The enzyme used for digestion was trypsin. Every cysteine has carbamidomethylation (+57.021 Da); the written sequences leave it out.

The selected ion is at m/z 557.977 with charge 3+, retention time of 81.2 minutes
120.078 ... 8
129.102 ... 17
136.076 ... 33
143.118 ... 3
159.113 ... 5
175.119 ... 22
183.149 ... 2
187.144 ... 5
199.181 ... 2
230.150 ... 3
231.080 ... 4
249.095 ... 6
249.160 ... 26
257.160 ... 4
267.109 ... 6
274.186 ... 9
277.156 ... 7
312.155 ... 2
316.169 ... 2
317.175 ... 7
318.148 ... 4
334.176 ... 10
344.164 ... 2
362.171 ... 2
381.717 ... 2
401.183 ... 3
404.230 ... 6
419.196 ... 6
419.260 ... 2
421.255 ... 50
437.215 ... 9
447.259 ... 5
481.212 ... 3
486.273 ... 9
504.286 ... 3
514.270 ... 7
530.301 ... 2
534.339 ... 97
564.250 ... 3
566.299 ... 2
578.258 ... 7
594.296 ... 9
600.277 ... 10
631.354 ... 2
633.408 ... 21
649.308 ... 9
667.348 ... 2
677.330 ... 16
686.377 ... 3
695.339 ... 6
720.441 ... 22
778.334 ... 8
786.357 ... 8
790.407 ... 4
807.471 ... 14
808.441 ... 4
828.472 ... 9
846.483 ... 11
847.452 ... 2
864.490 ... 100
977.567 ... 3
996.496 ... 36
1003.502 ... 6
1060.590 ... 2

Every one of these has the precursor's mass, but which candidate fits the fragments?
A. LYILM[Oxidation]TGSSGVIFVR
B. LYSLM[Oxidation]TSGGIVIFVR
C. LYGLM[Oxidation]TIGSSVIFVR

LYGLM[Oxidation]TIGSSVIFVR, candidate C. The b and y ions that match come to 8 for A, 6 for B and 14 for C.

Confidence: 99%
Assignments:
175.119: y1
274.186: y2
421.255: y3
534.339: y4
633.408: y5
720.441: y6
807.471: y7
864.490: y8
977.567: y9
277.156: b2
334.176: b3
447.259: b4
594.296: b5
695.339: b6
257.160: y2-NH3
404.230: y3-NH3
846.483: y8-H2O
316.169: b3-H2O
677.330: b6-H2O
790.407: b7-H2O
249.160: a2
566.299: a5
667.348: a6
318.148: internal GLM[Oxidation]
344.164: internal LM[Oxidation]T-H2O
362.171: internal LM[Oxidation]T
419.196: internal GLM[Oxidation]T
481.212: internal YGLM[Oxidation]
136.076: imm. Y
Likely also present: EHPDVAELLTKPIWYFDR, 4+, precursor 558.04. Ions: b2 267.109, y3 437.215, b5 578.258, y4 600.277, b7 778.334, y5 786.357, y7 996.496